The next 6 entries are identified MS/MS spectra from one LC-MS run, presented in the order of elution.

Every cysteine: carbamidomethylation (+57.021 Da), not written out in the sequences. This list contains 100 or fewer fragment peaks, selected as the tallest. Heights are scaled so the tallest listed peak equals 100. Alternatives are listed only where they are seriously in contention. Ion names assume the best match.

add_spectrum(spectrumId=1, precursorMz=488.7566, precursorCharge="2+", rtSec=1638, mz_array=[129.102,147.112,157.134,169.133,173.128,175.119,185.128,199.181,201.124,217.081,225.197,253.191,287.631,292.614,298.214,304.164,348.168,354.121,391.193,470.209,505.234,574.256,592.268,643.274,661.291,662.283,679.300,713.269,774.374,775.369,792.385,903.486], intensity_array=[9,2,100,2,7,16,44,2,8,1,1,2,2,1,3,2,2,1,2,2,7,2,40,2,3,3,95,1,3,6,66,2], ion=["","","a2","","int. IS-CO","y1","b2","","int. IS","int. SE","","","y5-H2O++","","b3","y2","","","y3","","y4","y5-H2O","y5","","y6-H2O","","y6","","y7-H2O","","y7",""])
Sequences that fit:
1. AIISSNSER (prob. 99%)
Modified residues: none
Monoisotopic mass: 975.4985 Da
Explained intensity: 91%
Cleavages seen: 7 of 8
Residues whose order the peaks leave open: A1-I2

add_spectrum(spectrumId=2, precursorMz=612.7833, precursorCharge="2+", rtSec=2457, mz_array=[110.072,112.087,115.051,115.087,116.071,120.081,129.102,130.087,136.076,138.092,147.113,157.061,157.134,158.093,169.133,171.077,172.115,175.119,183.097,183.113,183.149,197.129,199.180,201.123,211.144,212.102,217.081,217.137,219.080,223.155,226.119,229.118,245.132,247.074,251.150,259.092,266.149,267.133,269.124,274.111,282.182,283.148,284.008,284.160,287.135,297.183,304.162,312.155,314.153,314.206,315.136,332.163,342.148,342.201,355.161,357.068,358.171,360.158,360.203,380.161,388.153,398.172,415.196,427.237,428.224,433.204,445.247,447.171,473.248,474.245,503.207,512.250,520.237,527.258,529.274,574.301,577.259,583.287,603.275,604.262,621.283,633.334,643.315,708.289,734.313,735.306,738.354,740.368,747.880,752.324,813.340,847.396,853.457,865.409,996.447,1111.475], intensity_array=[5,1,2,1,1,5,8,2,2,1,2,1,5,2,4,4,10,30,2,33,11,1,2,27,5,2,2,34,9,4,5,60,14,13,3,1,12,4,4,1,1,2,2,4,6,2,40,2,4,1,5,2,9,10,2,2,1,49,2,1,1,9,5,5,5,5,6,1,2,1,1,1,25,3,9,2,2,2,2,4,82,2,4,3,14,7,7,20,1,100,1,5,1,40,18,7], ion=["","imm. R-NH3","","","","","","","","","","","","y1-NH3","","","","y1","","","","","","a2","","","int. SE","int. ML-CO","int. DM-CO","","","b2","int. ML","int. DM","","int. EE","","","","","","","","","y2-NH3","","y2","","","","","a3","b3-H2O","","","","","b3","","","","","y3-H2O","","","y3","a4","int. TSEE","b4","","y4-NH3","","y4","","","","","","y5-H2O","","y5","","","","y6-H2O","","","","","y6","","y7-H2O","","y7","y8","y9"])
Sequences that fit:
1. LDMLMTSEER (prob. 99%)
Modified residues: none
Monoisotopic mass: 1223.5526 Da
Explained intensity: 69%
Cleavages seen: 9 of 9
Residues whose order the peaks leave open: none

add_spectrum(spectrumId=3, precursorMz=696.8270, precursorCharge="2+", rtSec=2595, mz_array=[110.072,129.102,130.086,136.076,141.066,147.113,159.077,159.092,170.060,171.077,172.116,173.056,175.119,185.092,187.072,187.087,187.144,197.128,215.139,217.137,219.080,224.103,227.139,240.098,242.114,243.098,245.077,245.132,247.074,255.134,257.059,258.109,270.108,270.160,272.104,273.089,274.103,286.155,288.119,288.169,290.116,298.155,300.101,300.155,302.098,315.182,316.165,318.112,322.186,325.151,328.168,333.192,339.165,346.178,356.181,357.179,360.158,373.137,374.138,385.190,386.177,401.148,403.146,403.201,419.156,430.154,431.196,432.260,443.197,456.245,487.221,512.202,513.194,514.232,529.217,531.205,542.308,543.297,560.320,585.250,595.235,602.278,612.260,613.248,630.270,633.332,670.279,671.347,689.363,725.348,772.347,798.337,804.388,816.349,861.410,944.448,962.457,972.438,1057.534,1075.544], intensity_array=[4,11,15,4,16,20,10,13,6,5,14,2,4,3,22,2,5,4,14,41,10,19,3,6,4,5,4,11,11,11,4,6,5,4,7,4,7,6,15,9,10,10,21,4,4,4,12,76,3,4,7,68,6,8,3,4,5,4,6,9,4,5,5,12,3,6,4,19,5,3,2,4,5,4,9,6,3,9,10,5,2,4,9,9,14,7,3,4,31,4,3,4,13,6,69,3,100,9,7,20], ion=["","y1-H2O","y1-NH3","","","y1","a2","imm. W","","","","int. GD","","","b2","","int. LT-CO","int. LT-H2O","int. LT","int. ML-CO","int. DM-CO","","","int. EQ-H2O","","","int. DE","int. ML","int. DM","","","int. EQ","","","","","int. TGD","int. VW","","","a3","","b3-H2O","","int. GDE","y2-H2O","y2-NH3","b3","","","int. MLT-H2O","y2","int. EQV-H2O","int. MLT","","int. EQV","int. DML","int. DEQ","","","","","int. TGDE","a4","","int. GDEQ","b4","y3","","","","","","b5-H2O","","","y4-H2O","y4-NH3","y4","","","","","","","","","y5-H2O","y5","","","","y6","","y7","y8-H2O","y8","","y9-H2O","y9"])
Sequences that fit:
1. ADMLTGDEQVWK (prob. 99%)
Modified residues: none
Monoisotopic mass: 1391.6391 Da
Explained intensity: 71%
Cleavages seen: 10 of 11
Residues whose order the peaks leave open: A1-D2

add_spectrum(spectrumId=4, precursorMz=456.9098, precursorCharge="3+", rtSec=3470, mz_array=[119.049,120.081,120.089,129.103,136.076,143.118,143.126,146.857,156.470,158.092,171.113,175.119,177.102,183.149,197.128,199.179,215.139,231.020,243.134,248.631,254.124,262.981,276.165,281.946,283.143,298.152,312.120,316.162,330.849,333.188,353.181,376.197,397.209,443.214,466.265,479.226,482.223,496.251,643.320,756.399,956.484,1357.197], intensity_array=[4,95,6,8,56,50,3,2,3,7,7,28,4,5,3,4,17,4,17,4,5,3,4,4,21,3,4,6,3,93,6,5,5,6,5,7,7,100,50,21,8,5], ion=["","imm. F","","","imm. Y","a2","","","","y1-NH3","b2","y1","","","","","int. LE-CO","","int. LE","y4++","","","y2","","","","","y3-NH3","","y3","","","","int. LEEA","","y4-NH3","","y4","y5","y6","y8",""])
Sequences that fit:
1. GLLEEALFYGTR (prob. 99%)
Modified residues: none
Monoisotopic mass: 1367.7085 Da
Explained intensity: 82%
Cleavages seen: 8 of 11
Residues whose order the peaks leave open: G1-L2, L3-E4, E5-A6

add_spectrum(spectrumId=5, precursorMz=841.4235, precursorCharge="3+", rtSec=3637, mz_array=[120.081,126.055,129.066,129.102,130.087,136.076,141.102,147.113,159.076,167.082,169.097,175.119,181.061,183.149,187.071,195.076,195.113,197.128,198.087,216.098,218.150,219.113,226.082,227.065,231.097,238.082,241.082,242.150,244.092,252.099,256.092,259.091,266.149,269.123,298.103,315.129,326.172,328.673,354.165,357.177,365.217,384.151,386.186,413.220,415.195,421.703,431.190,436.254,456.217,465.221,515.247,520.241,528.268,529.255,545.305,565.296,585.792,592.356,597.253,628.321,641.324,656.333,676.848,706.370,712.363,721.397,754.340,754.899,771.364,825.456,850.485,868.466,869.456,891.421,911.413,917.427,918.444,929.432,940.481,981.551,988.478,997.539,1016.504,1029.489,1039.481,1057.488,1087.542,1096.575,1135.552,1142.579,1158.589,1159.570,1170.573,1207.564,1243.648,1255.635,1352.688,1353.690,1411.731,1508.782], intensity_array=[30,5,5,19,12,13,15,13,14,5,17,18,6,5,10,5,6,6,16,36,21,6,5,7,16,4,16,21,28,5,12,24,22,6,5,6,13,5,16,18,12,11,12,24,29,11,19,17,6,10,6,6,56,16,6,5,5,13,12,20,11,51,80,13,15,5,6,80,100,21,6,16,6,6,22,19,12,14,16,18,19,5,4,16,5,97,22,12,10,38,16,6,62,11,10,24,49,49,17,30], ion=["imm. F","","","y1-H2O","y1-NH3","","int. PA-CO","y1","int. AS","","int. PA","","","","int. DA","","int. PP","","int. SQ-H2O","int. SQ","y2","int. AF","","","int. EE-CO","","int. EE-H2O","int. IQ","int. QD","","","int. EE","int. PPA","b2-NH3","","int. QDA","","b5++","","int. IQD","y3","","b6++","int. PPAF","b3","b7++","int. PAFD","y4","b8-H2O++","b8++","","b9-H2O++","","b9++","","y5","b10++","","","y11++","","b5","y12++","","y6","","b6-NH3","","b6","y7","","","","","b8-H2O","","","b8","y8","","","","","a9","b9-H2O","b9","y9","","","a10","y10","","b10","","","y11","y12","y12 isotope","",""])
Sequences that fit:
1. REEIQDASQLPPAFDLFEAFAK (prob. 99%)
Modified residues: none
Monoisotopic mass: 2521.2489 Da
Explained intensity: 70%
Cleavages seen: 18 of 21
Residues whose order the peaks leave open: R1-E3, I4-Q5

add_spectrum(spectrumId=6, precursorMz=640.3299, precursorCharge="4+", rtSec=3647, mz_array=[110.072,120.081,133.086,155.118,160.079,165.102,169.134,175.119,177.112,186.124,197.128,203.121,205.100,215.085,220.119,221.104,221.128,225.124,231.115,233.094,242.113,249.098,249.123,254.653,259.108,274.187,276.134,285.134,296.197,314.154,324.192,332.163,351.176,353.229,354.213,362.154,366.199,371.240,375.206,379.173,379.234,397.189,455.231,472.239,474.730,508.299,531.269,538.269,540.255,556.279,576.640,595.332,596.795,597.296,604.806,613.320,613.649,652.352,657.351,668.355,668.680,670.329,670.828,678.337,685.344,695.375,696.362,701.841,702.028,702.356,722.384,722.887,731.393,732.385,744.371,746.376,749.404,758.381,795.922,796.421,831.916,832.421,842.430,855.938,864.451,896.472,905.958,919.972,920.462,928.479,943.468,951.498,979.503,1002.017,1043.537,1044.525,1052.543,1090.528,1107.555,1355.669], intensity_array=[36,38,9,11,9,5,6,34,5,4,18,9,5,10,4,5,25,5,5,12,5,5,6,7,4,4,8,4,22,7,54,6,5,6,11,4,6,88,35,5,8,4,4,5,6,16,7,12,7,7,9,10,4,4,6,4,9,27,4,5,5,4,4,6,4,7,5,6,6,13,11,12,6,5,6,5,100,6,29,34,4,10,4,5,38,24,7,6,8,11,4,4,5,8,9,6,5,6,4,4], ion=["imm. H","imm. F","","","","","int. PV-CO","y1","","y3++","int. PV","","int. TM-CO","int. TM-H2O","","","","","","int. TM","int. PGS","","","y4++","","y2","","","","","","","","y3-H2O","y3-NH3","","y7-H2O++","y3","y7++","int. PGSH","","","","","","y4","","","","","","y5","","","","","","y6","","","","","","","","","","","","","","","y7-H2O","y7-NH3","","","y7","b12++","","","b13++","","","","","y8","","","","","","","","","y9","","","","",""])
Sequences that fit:
1. FYGTRTMEPYRIFFPGSHPVR (prob. 90%)
Modified residues: none
Monoisotopic mass: 2557.2689 Da
Explained intensity: 47%
Cleavages seen: 9 of 20
Residues whose order the peaks leave open: F1-I12

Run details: The origin of the sample is Homo sapiens. Frag. method: HCD.